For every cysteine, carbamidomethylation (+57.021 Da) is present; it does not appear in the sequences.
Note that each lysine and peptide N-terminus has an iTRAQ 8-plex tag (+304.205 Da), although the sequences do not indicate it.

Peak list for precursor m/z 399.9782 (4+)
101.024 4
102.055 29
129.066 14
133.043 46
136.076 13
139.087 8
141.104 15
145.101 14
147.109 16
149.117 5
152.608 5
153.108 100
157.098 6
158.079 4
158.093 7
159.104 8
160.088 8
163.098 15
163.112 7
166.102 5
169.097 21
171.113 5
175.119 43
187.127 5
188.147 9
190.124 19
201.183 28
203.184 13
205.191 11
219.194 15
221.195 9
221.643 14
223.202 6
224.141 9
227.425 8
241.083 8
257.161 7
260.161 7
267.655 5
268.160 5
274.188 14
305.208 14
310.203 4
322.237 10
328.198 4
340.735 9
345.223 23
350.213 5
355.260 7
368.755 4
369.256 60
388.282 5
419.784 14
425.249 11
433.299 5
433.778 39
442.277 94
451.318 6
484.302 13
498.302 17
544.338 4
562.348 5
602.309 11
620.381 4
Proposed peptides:
1) KEECPAVR: 99%
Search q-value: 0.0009 | Order taken from the database: none
Peak labels: 102.055 imm E | 133.043 imm C(cam) | 158.093 y1-NH3 | 175.119 y1 | 221.643 y4(2+) | 257.161 y2-NH3 | 274.188 y2 | 328.198 y3-NH3 | 345.223 y3 | 369.256 b1(2+) | 425.249 y4-NH3 | 433.778 b2(2+) | 442.277 y4 | 498.302 b3(2+) | 602.309 y5

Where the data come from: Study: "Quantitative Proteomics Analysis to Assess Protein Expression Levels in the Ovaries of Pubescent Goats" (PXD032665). This one is from Capra hircus. Conditions of this sample: strain: Anhui white goat; material: ovary; itraq mix: prepubertal and pubertal ovaries. The enzyme used for digestion was trypsin. Run on Q Exactive HF.